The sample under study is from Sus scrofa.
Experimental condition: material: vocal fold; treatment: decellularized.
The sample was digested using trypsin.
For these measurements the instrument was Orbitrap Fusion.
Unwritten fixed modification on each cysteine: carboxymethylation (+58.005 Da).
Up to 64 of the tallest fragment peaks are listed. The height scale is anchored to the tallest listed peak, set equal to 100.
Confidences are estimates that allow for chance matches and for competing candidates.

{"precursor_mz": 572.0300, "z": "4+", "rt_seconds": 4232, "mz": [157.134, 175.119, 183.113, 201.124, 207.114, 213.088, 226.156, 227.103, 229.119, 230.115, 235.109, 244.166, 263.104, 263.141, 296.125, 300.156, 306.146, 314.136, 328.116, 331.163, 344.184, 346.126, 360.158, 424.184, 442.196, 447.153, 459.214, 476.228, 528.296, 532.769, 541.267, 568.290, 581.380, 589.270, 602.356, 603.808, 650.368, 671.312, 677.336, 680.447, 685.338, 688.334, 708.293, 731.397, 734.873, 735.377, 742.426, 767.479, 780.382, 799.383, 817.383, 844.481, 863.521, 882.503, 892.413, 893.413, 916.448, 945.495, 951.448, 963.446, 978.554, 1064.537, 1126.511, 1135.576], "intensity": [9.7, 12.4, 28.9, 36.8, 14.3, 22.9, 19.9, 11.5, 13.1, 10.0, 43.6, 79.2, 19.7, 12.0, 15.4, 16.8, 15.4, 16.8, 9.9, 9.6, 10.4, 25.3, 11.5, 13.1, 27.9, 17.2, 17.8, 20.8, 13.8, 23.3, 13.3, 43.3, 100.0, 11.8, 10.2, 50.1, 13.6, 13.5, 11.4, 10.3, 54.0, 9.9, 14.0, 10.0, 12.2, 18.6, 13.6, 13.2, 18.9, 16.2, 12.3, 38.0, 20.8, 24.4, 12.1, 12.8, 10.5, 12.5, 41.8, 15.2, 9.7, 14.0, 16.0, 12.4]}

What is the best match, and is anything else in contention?
EVFPDTQVYAALGNHDFHPK
Confidence: 99%
Competing matches: none

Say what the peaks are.
y2 (244.166), y12++ (685.338), y11++ (603.808), y10++ (568.290), y8 (951.448), a2 (201.124), internal-PDTQ (442.196), y9++ (532.769), y8++ (476.228), y2-H2O (226.156), y6 (780.382), y13++ M+1 (735.377), internal-PDT (314.136), internal-YAA (306.146), internal-PDT-H2O (296.125), y9 (1064.537), y4 (528.296), b6-H2O (671.312), internal-PDTQV (541.267), b2 (229.119), y10 (1135.576), b7 (817.383), y13++ (734.873), internal-FPD (360.158), b8 (916.448)

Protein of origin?
Acid sphingomyelinase-like phosphodiesterase (A0A480YIE4), residues 137 to 156; number of other genes with the same peptide: 14.

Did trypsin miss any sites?
Count: 0.